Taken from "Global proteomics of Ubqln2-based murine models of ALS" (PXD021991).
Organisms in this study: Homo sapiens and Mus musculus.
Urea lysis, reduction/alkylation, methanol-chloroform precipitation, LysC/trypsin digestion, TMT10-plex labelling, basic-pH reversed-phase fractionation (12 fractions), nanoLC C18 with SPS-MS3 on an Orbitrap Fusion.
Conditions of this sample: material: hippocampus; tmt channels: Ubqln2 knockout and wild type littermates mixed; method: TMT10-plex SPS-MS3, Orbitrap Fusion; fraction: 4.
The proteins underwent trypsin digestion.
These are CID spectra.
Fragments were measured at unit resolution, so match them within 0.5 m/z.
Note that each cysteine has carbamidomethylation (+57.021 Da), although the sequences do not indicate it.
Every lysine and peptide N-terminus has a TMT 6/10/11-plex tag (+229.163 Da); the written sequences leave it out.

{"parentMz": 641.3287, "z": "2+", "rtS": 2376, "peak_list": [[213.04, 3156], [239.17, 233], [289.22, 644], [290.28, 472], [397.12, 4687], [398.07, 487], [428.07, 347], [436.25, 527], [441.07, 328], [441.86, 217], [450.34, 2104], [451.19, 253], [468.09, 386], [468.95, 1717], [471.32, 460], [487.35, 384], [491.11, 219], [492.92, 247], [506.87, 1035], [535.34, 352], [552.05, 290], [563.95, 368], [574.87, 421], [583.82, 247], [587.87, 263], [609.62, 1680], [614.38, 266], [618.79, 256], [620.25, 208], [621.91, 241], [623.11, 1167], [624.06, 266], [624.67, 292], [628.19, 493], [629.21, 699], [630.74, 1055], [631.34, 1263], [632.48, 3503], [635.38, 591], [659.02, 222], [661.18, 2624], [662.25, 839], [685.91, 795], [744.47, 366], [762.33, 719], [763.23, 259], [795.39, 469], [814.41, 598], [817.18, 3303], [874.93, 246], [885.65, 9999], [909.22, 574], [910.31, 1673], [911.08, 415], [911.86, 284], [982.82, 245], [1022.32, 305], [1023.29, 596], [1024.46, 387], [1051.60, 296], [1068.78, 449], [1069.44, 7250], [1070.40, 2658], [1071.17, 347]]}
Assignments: {"213.04": "y2+", "397.12": "y4+", "398.07": "y4+ isotope", "468.09": "y5+", "487.35": "b2+", "632.48": "p-H2O++", "795.39": "y8+", "814.41": "b5+", "1069.44": "b8+", "1070.40": "b8+ isotope"}
First choice: QEPETAPSPP
Reliability: 0.90
Modified residues: only the fixed ones | Chemical formula: C53[13C]4H89N12[15N]O20 | Calculated monoisotopic mass: 1280.6451 Da | Explained intensity: 35% | Bond coverage: 4 of 9 | From protein: Small ribosomal subunit protein mS23 (Mrps23, Q8VE22) | Organism: Mus musculus | Order not fixed by the main ion series: Q1-E2, P3-T5, P7-S8